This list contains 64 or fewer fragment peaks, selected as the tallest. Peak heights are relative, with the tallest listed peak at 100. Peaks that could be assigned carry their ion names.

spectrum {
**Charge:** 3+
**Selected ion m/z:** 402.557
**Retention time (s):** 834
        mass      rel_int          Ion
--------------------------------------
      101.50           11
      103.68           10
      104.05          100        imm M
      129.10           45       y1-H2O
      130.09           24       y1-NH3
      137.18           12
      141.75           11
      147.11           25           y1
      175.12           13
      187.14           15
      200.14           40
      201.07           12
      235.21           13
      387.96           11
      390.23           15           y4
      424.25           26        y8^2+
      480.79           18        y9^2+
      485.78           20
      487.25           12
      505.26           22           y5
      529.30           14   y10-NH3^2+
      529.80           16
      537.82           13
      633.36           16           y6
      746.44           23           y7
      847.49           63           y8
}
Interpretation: MNITLKDGSVK, almost certain
PTMs: none; Formula: C51H92N14O17S; Calculated monoisotopic mass: 1204.6486 Da; Matched intensity: 65%; Bond coverage: 7 of 10; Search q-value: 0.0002; Protein's organism: Eubacterium maltosivorans

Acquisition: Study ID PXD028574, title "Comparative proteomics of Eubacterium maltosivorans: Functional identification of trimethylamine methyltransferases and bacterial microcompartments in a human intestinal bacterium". The sample derives from Eubacterium maltosivorans. Sample conditions: material: cells; medium: basal medium with 2.5 g/L peptone and 2.5 g/L yeast extract; time: late exponential phase. The protein sample was treated with trypsin for digestion. MS2 spectra: HCD, acquired on Orbitrap Exploris 480.